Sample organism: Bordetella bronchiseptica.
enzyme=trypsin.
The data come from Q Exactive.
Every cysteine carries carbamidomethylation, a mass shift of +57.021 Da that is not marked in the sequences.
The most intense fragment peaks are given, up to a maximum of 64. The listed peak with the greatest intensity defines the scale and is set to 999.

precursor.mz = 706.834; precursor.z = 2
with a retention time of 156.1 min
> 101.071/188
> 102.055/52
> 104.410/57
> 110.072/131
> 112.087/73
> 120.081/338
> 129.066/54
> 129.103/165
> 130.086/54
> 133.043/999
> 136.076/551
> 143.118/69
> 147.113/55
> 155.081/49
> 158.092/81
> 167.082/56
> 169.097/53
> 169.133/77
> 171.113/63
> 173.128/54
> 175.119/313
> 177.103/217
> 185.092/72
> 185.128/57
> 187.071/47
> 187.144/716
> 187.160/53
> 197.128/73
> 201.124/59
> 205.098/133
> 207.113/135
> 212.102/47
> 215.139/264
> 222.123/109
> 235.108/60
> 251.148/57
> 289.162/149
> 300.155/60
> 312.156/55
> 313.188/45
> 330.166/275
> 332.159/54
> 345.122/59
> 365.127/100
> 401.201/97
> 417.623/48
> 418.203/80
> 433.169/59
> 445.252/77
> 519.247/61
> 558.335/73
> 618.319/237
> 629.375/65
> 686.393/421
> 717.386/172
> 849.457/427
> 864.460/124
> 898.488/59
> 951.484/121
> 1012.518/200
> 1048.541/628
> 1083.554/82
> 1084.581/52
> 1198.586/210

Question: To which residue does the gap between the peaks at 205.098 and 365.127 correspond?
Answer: It works out to 160.029, which fits cysteine (C) with carbamidomethylation (residue mass 160.031).

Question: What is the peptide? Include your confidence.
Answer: GFCPSFVTVEGGR (prob. 0.99)

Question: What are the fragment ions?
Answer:
mz,ion
175.12,y1
289.16,y3
418.20,y4
618.32,y6
717.39,y7
864.46,y8
951.48,y9
1048.54,y10
205.10,b2
365.13,b3
158.09,y1-17
177.10,a2
332.16,int(PSF)
345.12,int(CPS)
102.06,E immonium
112.09,R-17 immonium
120.08,F immonium
133.04,C(cam) immonium
Probably mixed in: TLDAYYGALAQAR, 2+, precursor 706.86. Ions: b2 215.14, b3 330.17, b4 401.20, y4 445.25, y5 558.34, y6 629.38, y7 686.39, y8 849.46, y9 1012.52, y10 1083.55, y11 1198.59